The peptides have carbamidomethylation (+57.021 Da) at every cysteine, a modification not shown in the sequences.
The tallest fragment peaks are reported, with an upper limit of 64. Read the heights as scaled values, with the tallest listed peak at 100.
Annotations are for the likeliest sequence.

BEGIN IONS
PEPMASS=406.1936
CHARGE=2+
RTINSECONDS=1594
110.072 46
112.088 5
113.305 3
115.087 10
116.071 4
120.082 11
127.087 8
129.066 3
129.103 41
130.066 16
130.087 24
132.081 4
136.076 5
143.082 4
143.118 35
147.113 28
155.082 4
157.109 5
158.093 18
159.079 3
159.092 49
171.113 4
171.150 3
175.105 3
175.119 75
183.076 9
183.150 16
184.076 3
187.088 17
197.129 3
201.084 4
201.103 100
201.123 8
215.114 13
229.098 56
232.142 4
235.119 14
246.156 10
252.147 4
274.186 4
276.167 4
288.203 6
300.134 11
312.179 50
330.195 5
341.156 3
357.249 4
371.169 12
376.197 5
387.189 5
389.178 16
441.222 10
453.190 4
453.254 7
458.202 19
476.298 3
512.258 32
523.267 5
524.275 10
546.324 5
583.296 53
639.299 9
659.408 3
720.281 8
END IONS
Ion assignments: [(175.12, "y1 +R"), (312.18, "y2 +H"), (441.22, "y3 +E"), (512.26, "y4 +A"), (583.30, "y5 +A"), (229.10, "b1 +(+42.01)-W"), (300.13, "b2 +A"), (371.17, "b3 +A"), (157.11, "y1-H2O"), (158.09, "y1-NH3"), (201.10, "a1"), (115.09, "int. AA-CO"), (143.08, "int. AA"), (110.07, "imm. H"), (112.09, "imm. R-NH3"), (159.09, "imm. W")]
Candidate peptides:
1) (+42.01)-WAAEHR [0.90]
Matched intensity: 55%
Bonds covered: 5 of 5
Protein's organism: Homo sapiens
Order not shown by the fragments: none

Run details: The sample was sourced from Homo sapiens. enzyme=trypsin. Fragmented using HCD.